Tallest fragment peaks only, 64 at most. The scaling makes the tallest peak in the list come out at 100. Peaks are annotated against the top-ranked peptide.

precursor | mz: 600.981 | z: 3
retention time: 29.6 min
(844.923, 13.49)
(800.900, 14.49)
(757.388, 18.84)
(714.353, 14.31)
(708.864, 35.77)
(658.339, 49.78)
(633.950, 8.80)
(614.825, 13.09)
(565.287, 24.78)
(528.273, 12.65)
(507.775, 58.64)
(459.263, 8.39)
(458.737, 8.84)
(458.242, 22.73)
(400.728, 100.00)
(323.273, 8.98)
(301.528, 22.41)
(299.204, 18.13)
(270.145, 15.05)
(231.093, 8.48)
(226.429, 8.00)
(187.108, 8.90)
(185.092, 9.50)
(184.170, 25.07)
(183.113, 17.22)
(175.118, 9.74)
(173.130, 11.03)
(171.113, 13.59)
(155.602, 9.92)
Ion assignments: y1 +R at 175.12, y4 +VQG at 459.26, y7 2+ +GQR at 400.73, y8 2+ +N[+0.9840] at 458.24, y9 2+ +V at 507.78, y10 2+ +D at 565.29, y11 2+ +V at 614.83, y12 2+ +S at 658.34, y13 2+ +T at 708.86, y14 2+ +P at 757.39, y15 2+ +S at 800.90, b2-H2O at 183.11, b3-H2O at 270.15, a2 at 173.13, internal SP at 185.09, internal SV at 187.11
Best hit: LSSPTSVDVN[+0.9840]GQRVQGR 98%
Elemental formula: C73H125N25O28
Share of listed intensity explained: 71%
Backbone bonds with an ion: 11 of 16
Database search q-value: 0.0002
Measured neutral mass: 1799.921 Da

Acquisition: Organism(s): Streptomyces peucetius subsp. caesius. Protease: trypsin. Instrument: Q Exactive HF (fragmentation by HCD).